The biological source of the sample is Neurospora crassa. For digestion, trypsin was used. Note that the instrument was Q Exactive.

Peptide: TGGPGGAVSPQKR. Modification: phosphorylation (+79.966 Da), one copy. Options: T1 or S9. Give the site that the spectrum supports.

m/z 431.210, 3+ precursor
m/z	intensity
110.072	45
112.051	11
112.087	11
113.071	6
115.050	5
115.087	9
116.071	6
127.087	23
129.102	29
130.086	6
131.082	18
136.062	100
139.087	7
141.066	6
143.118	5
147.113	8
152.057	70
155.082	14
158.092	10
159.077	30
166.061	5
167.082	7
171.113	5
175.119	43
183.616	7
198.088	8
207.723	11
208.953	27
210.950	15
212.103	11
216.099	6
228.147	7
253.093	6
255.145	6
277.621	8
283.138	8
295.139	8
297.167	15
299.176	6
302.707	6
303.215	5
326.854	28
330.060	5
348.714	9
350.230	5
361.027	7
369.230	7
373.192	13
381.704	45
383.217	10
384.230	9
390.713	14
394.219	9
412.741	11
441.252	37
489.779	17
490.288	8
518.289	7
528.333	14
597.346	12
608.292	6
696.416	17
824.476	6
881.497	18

A modification at S9 accounts for b2 at 159.077 and b3 at 216.099, whereas one at T1 does not. S9 bears the modification, and the peptide is TGGPGGAVS[+79.9663]PQKR.

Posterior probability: 0.99
Matched peaks: immonium R-NH3 112.087; a2 131.082; b2-H2O 141.066; y1-NH3 158.092; b2 159.077; y1 175.119; b3-H2O 198.088; int. GGP 212.103; b3 216.099; b4-H2O 295.139; y5-H3PO4 2+ 299.176; y2 303.215; y6-H3PO4 2+ 348.714; y7-H3PO4 2+ 384.230; y8-H3PO4 2+ 412.741; y9-H3PO4 2+ 441.252; y10-H3PO4 2+ 489.779; y11-H3PO4 2+ 518.289; y4 528.333; y5-H3PO4 597.346; y6-H3PO4 696.416; y8-H3PO4 824.476; y9-H3PO4 881.497